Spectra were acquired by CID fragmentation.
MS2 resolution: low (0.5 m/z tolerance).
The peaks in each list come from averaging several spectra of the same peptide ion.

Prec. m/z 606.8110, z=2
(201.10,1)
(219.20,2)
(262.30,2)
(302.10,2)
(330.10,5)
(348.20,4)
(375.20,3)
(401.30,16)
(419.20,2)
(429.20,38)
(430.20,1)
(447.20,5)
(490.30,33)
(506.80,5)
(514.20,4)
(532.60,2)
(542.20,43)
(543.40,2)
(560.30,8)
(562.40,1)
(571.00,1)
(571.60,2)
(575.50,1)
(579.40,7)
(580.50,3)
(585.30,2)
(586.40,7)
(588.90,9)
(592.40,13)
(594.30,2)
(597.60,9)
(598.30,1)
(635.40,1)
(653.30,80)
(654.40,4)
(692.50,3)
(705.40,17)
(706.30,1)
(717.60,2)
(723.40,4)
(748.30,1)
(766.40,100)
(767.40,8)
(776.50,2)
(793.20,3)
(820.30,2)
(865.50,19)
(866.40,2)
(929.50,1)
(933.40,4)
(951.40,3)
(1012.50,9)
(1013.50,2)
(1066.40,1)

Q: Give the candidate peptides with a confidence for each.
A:
1) EAFVLYDIDK (99%)

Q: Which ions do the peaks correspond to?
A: 262.30 -> y2 +DK, 375.20 -> y3 +I, 490.30 -> y4 +D, 653.30 -> y5 +Y, 766.40 -> y6 +L, 865.50 -> y7 +V, 1012.50 -> y8 +F, 506.80 -> y8 2+, 201.10 -> b2 +EA, 348.20 -> b3 +F, 447.20 -> b4 +V, 560.30 -> b5 +L, 723.40 -> b6 +Y, 951.40 -> b8 +DI, 330.10 -> b3-H2O, 429.20 -> b4-H2O, 705.40 -> b6-H2O, 820.30 -> b7-H2O, 933.40 -> b8-H2O, 542.20 -> y9 2+ or b5-H2O, 597.60 -> parent-H2O 2+, 430.20 -> b4-H2O isotope, 654.40 -> y5 isotope, 706.30 -> b6-H2O isotope, 767.40 -> y6 isotope, 866.40 -> y7 isotope, 1013.50 -> y8 isotope